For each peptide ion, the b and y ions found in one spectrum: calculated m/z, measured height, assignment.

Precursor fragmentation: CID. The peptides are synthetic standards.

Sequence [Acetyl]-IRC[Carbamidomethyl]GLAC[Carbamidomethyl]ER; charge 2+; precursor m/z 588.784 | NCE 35
175.119	210 = y1+
268.118	50 = y4++
304.162	100 = y2+
312.203	330 = b2+
321.673	40 = b5++
353.171	20 = y6++
357.192	80 = b6++
433.186	90 = y7++
437.207	40 = b7++
464.192	300 = y3+
472.234	200 = b3+
501.728	150 = b8++
511.237	280 = y8++
529.255	180 = b4+
535.229	800 = y4+
642.339	490 = b5+
648.313	220 = y5+
705.335	820 = y6+
713.376	730 = b6+
865.365	1000 = y7+
873.407	310 = b7+
1002.450	760 = b8+
1021.467	180 = y8+

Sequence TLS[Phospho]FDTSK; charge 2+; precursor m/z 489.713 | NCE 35
147.113	20 = y1+
215.139	340 = b2+
225.613	20 = y4++
234.145	30 = y2+
335.193	90 = y3+
382.137	40 = b3+
382.647	20 = y6++
439.189	120 = y7++
450.219	100 = y4+
597.288	120 = y5+
644.233	50 = b5+
764.286	1000 = y6+
832.312	20 = b7+
877.370	10 = y7+

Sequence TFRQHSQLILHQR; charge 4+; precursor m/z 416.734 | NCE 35
175.119	138 = y1+
203.116	52 = b3++
220.622	621 = y3++
222.806	34 = y5+++
249.123	34 = b2+
267.145	52 = b4++
277.164	155 = y4++
303.178	741 = y2+
332.198	69 = y8+++
333.706	69 = y5++
335.675	328 = b5++
371.205	34 = b9+++
377.884	121 = y9+++
379.191	310 = b6++
390.248	241 = y6++
405.224	224 = b3+
440.236	1000 = y3+
443.220	241 = b7++
454.277	52 = y7++
454.586	241 = b11+++
472.604	241 = y11+++
497.793	914 = y8++
499.762	638 = b8++
521.627	103 = y12+++
533.283	276 = b4+
553.320	535 = y4+
556.304	707 = b9++
566.323	52 = y9++
612.846	345 = b10++
666.405	138 = y5+
670.342	86 = b5+
681.375	17 = b11++
779.489	69 = y6+

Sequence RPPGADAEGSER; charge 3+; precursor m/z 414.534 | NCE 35
175.119	30 = y1+
224.611	10 = y4++
254.161	20 = b2+
289.132	50 = y5++
297.653	60 = b6++
304.162	30 = y2+
324.651	80 = y6++
333.172	360 = b7++
351.214	20 = b3+
382.164	80 = y7++
391.194	80 = y3+
397.693	1000 = b8++
408.235	160 = b4+
426.204	60 = b9++
448.215	610 = y4+
469.720	40 = b10++
479.272	60 = b5+
494.720	30 = y10++
534.241	30 = b11++
543.247	10 = y11++
577.258	150 = y5+
594.299	60 = b6+
648.295	20 = y6+
665.337	70 = b7+

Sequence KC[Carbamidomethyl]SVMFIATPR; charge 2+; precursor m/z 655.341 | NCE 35
272.172	170 = y2+
289.133	110 = b2+
303.641	10 = b5++
352.708	10 = y6++
373.219	170 = y3+
376.165	10 = b3+
444.257	200 = y4+
469.235	30 = b8++
475.233	80 = b4+
557.341	270 = y5+
568.286	60 = b10++
591.294	160 = y10++
606.274	120 = b5+
704.409	400 = y6+
753.342	70 = b6+
835.449	520 = y7+
866.426	140 = b7+
934.518	210 = y8+
937.463	150 = b8+
1021.550	660 = y9+
1038.511	120 = b9+
1135.564	50 = b10+
1181.581	1000 = y10+

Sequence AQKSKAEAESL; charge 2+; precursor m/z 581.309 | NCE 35
200.103	340 = b2+
219.134	380 = y2+
272.166	40 = b5++
328.198	50 = b3+
348.177	50 = y3+
372.206	40 = b7++
407.725	50 = b8++
415.230	200 = b4+
419.214	210 = y4+
472.246	530 = b9++
481.761	630 = y9++
515.762	1000 = b10++
543.325	190 = b5+
545.791	80 = y10++
548.256	60 = y5+
614.362	80 = b6+
619.293	70 = y6+
743.405	450 = b7+
747.388	190 = y7+
814.442	360 = b8+
834.420	870 = y8+
943.484	690 = b9+
962.515	700 = y9+
1030.516	50 = b10+

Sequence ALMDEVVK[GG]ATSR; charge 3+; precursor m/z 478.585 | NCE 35
185.128	70 = b2+
262.151	30 = y2+
338.690	160 = y5++
363.199	60 = y3+
388.225	50 = y6++
434.236	80 = y4+
437.759	20 = y7++
500.760	20 = b8++
502.280	10 = y8++
536.279	10 = b9++
560.238	100 = b5+
625.314	1000 = y10++
659.307	40 = b6+
676.374	20 = y5+
681.856	20 = y11++
758.375	50 = b7+
775.442	10 = y6+

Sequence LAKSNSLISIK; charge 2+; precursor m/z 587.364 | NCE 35
185.128	10 = b2+
260.197	20 = y2+
313.223	40 = b3+
330.718	20 = y6++
347.229	130 = y3+
400.255	50 = b4+
414.253	10 = b8++
457.769	10 = b9++
460.313	50 = y4+
495.303	1000 = y9++
514.298	20 = b5+
530.822	390 = y10++
573.397	40 = y5+
601.330	10 = b6+
660.429	50 = y6+
714.414	40 = b7+
774.472	140 = y7+
827.499	120 = b8+
861.504	660 = y8+
914.531	50 = b9+
989.599	110 = y9+
1027.615	100 = b10+
1060.636	20 = y10+

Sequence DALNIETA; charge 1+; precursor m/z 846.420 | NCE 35
300.155	40 = b3+
320.145	10 = y3+
414.198	250 = b4+
433.229	20 = y4+
527.282	850 = b5+
547.272	90 = y5+
656.325	870 = b6+
660.356	90 = y6+
757.373	1000 = b7+

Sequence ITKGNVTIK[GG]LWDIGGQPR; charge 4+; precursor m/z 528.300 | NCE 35
215.139	40 = b2+
229.130	40 = y4++
257.640	70 = y5++
272.172	100 = y2+
307.187	20 = b6++
314.182	130 = y6++
343.234	20 = b3+
357.711	200 = b7++
371.696	30 = y7++
394.912	10 = b10+++
400.255	60 = b4+
414.253	60 = b8++
428.567	30 = y10+++
457.252	300 = y4+
464.735	100 = y8++
466.261	20 = y11+++
495.280	390 = b12+++
499.944	140 = y12+++
514.298	1000 = b5+
521.277	10 = y9++
535.322	40 = b9++
551.982	100 = b14+++
570.989	30 = b15+++
591.864	130 = b10++
613.367	140 = b6+
627.357	160 = y6+
632.687	110 = y16+++
642.346	530 = y10++
666.369	150 = y17+++
684.904	70 = b11++
698.888	320 = y11++
714.414	120 = b7+
742.384	530 = y7+
749.412	80 = y12++
798.959	80 = b13++
827.499	90 = b8+
855.981	20 = b15++
884.479	20 = y15++
928.464	10 = y8+

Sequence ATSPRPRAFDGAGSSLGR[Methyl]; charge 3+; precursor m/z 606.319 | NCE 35
359.240	20 = y3+
383.720	40 = b7++
419.238	10 = b8++
446.272	50 = y4+
490.743	10 = y10++
492.772	30 = b9++
513.278	30 = b5+
533.304	40 = y5+
550.286	1000 = b10++
578.797	40 = b11++
590.326	100 = y6+
652.839	90 = y13++
661.363	30 = y7+
686.342	10 = b14++
718.384	500 = y8+
729.858	40 = b15++
786.400	40 = b16++
814.911	190 = b17++
833.411	20 = y9+
1051.517	20 = y11+

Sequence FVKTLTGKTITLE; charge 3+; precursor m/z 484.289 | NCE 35
148.060	120 = y1+
247.144	30 = b2+
261.145	90 = y2+
295.189	10 = b5++
345.713	60 = b6++
362.192	40 = y3+
375.239	20 = b3+
381.224	20 = y7++
431.748	60 = y8++
438.271	20 = b8++
475.276	130 = y4+
476.287	80 = b4+
538.814	20 = y10++
545.337	80 = b10++
576.324	170 = y5+
589.371	80 = b5+
595.861	510 = b11++
602.861	100 = y11++
652.395	1000 = y12++
690.419	60 = b6+
747.440	20 = b7+
761.440	30 = y7+

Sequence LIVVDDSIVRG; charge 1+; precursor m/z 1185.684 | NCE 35
425.312	20 = b4+
531.325	1000 = y5+
540.339	20 = b5+
646.352	800 = y6+
655.366	10 = b6+
742.398	50 = b7+
761.379	50 = y7+
855.482	40 = b8+
860.447	30 = y8+
954.551	30 = b9+
959.516	30 = y9+
1072.600	30 = y10+
1110.652	290 = b10+